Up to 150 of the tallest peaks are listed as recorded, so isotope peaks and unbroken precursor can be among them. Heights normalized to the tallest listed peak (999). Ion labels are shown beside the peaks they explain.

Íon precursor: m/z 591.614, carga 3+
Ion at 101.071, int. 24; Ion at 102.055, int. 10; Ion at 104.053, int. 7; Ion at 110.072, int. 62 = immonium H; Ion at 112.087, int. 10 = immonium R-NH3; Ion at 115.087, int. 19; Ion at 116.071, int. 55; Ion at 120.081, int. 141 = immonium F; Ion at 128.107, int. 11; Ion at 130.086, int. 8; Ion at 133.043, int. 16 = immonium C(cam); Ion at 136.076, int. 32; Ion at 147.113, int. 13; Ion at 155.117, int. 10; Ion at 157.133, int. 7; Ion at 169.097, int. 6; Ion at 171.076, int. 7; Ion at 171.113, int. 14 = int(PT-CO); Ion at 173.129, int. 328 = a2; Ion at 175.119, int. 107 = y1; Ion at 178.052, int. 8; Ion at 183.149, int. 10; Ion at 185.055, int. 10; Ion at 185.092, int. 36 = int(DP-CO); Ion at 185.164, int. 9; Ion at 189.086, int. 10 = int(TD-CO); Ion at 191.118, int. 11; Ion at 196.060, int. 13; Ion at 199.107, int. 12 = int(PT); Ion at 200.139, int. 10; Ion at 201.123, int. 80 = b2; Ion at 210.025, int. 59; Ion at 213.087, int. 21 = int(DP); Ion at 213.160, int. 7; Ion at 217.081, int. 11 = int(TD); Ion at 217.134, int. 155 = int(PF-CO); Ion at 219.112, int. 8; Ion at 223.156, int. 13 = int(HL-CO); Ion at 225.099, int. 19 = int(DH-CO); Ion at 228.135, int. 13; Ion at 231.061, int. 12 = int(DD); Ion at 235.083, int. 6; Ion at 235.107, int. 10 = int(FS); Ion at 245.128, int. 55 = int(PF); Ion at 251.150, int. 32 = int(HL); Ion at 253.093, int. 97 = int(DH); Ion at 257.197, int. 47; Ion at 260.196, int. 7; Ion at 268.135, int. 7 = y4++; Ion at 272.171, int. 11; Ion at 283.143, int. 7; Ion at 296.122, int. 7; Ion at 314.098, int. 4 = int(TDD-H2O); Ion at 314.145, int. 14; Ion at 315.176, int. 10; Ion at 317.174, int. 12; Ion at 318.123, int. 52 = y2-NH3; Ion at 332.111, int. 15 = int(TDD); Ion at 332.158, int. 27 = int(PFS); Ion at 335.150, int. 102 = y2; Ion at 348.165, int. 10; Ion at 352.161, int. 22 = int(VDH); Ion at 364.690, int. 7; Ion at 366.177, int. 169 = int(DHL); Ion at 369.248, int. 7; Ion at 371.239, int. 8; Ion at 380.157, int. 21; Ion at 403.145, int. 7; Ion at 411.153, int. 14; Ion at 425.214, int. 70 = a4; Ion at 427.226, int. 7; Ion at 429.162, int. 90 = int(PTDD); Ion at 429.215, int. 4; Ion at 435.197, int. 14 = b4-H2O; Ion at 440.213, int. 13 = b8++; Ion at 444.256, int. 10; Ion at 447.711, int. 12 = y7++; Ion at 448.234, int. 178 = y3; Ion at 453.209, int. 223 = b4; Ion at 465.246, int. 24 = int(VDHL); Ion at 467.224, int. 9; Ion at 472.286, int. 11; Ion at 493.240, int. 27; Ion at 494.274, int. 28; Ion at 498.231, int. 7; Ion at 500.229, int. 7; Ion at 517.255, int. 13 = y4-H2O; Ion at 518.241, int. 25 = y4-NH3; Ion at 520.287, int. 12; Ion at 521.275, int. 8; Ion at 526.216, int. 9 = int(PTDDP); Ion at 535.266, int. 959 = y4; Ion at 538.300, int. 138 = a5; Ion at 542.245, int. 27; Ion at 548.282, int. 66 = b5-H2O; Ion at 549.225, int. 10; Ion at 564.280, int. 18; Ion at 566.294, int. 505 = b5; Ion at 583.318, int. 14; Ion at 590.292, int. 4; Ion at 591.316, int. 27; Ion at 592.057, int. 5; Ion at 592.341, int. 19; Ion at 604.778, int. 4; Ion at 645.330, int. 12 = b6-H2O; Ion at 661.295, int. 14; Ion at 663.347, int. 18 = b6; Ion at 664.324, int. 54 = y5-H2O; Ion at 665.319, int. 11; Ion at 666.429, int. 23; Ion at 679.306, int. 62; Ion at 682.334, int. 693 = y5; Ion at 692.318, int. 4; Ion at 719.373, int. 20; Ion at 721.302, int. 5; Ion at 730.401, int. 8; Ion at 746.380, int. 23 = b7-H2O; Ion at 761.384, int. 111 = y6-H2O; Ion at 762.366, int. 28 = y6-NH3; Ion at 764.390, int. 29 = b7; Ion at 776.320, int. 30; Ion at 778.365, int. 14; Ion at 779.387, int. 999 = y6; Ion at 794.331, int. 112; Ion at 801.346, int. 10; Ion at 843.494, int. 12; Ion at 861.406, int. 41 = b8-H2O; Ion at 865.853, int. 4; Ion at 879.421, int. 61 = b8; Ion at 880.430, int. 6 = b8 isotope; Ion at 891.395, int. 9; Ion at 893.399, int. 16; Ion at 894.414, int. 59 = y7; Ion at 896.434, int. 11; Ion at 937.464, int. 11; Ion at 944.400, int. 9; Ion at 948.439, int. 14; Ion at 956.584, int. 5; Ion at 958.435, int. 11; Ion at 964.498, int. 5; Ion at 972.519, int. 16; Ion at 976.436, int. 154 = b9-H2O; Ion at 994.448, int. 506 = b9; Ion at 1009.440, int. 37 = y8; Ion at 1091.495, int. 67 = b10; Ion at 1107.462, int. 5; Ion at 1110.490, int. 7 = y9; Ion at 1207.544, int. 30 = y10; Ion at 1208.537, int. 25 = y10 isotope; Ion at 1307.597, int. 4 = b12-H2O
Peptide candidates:
* TVDHLPTDDPFSLC[Carbamidomethyl]R, 0.99
Modifications: carbamidomethylation on C14
Calculated monoisotopic mass: 1771.8199 Da
Bonds covered: 12 of 14
Taxon: Acanthamoeba castellanii
Precursor neutral mass: 1771.820 Da

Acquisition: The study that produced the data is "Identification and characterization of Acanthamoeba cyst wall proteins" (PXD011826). Sample origin: Acanthamoeba castellanii str. Neff. Proteomic identification of cyst wall proteins of Acanthamoeba castellanii from purified mature cyst walls. Biological replicates were digested in solution or in gel with trypsin or chymotrypsin and analysed by LC-MS/MS to identify lectin families. Experimental condition: strain: Neff; material: purified mature cyst walls. Enzymatic digestion was performed using trypsin.